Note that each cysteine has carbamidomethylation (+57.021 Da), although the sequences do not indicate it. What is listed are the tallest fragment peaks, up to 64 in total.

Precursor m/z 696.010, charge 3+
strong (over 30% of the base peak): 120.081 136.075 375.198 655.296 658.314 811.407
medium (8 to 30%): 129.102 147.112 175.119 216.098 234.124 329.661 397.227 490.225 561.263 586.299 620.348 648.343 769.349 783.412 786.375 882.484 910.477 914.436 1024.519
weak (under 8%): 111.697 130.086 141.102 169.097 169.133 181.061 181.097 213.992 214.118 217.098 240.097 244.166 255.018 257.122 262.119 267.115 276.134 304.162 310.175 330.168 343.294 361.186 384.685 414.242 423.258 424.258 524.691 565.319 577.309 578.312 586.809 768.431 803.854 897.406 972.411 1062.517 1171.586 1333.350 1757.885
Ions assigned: y1 at 175.119, y2 at 304.162, y3 at 375.198, y4 at 490.225, y5 at 561.263, y6 at 658.314, y6²⁺ at 329.661, y7 at 786.375, y8 at 914.436, b4 at 414.242, b5 at 577.309, b6 at 648.343, b7 at 811.407, b8 at 910.477, b9 at 1024.519, b10 at 1171.586, b10²⁺ at 586.299, y7-NH3 at 769.349, y7-H2O²⁺ at 384.685, y8-NH3 at 897.406, a6 at 620.348, a7 at 783.412, a8 at 882.484, int PA-CO at 141.102, int PA at 169.097, int VN at 214.118, int NF-CO at 234.124, int QQ at 257.122, int NF at 262.119, int FQ at 276.134, int VNF at 361.186, imm F at 120.081, imm Y at 136.075, b5 iso1 at 578.312
Proposed peptide: RSLGYAYVNFQQPADAER selected as M+1
Confidence: 0.90
Mods: none
Monoisotopic mass: 2084.0076 Da
Intensity explained: 76%
Precursor neutral mass: 2085.008 Da (M+1 peak)
Order not shown by the fragments: R1-G4

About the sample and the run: The material is from Homo sapiens. Digest: trypsin. The spectra were recorded with HCD fragmentation.